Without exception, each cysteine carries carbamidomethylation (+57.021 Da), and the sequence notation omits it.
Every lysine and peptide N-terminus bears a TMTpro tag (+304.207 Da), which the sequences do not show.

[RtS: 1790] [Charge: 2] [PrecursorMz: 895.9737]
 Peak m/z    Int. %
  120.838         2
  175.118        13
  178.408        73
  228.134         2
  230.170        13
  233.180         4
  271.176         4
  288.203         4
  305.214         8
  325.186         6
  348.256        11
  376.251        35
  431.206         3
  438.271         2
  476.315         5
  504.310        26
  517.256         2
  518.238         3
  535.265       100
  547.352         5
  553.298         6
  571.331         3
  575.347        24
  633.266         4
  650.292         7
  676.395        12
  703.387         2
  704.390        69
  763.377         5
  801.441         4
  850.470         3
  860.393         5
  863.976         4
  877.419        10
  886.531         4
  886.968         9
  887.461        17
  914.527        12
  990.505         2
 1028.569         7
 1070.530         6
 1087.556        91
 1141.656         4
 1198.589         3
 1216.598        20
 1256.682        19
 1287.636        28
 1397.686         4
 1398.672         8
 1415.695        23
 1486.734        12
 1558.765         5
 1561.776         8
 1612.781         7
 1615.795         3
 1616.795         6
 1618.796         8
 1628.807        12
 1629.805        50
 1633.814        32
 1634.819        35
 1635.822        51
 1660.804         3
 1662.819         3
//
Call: AQAEPINLDSCLR (confidence 0.99)
Mods: only the fixed ones
Theoretical neutral mass: 1789.9317 Da
Precursor error: +0.6 ppm
Explained intensity: 65%
Precursor neutral mass: 1789.933 Da
Residues the ladder does not order: S10-C11
Peak assignments: 535.27 y4; 1087.56 y9; 704.39 b4; 376.25 b1; 1287.64 y11; 504.31 b2; 575.35 b3; 1415.70 y12; 1216.60 y10; 1256.68 b9; 887.46 precursor-NH3++; 175.12 y1; 914.53 b6; 676.40 a4; 348.26 a1; 877.42 y7; 886.97 precursor-H2O++; 305.21 whole tag; 1398.67 y12-NH3; 1028.57 b7; 650.29 y5; 1070.53 y9-NH3; 553.30 internal PINLD; 325.19 internal PIN; 860.39 y7-NH3; 476.32 a2; 547.35 a3; 763.38 y6; 633.27 y5-NH3; 1141.66 b8; 271.18 y2-NH3; 288.20 y2; 801.44 b5; 886.53 a6; 1397.69 y12-H2O; 1198.59 y10-H2O; 518.24 y4-NH3; 431.21 y3-NH3; 517.26 y4-H2O; 990.51 y8; 228.13 internal IN; 438.27 internal PINL

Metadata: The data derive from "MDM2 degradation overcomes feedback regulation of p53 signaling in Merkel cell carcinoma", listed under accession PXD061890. The sample was prepared from Homo sapiens. Digestion of the proteins employed trypsin. Instrument: Orbitrap Fusion Lumos; fragmentation: HCD.